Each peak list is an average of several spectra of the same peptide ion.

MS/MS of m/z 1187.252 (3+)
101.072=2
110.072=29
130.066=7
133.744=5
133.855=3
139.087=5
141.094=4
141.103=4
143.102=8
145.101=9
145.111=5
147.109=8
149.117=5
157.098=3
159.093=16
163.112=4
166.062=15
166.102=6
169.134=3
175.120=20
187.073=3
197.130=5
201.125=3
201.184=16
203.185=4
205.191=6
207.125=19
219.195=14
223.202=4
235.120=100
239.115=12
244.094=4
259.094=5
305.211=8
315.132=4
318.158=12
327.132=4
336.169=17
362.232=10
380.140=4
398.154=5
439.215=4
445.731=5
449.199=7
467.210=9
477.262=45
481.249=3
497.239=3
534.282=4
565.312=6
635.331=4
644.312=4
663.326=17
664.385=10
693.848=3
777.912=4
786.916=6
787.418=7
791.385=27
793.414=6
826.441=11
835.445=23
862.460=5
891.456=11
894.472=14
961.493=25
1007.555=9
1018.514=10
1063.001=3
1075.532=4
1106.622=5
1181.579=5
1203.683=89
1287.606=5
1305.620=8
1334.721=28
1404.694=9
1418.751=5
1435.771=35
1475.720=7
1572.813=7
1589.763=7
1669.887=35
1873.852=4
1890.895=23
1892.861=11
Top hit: (+304.21)-GDGEQVAGGETVANWDPHTMPVITEVSGFVR (firm, 99%)
Modified residues: an iTRAQ 8-plex tag on the N-terminus
Explained intensity: 79%
Source protein: DNA-directed RNA polymerase subunit beta' (rpoC, P0A8T7)
Protein's organism: Escherichia coli
Residues the ladder does not order: V6-A7, E10-T11, W15-D16, S27-V30
Matched peaks: {"int PH": 235.12, "y11": 1203.68, "b2": 477.26, "y13": 1435.77, "y15": 1669.89, "H immonium": 110.07, "y12": 1334.72, "b5": 791.39, "b7": 961.49, "y15(2+)": 835.45, "b16": 1890.90, "y1": 175.12, "int PH-CO": 207.13, "int PHT": 336.17, "b4": 663.33, "W immonium": 159.09, "y8": 894.47, "int HT": 239.12, "int PHT-H2O": 318.16, "y15-H2O(2+)": 826.44, "b1": 362.23, "b8": 1018.51, "y6": 664.39, "int PHTM": 467.21, "b12": 1404.69, "y9": 1007.56, "cleaved tag": 305.21, "b11": 1305.62, "b13": 1475.72, "y14": 1572.81, "b14": 1589.76, "y14(2+) iso1": 787.42, "y5": 565.31, "y14(2+)": 786.92, "y7": 793.41, "b11-H2O": 1287.61, "precursor-NH3(3+)": 1181.58, "int PV": 197.13, "y13-NH3": 1418.75, "y10": 1106.62, "y14-H2O(2+)": 777.91, "b9": 1075.53, "a4": 635.33, "int GGE": 244.09, "b3": 534.28, "int GEQ": 315.13, "y8-NH3(2+)": 439.22, "b16-NH3": 1873.85, "b18(2+)": 1063.00, "int GE": 187.07, "int PV-CO": 169.13, "int TV": 201.13, "Q immonium": 101.07}

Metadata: The sample derives from Escherichia coli. Method used for fragmentation: HCD.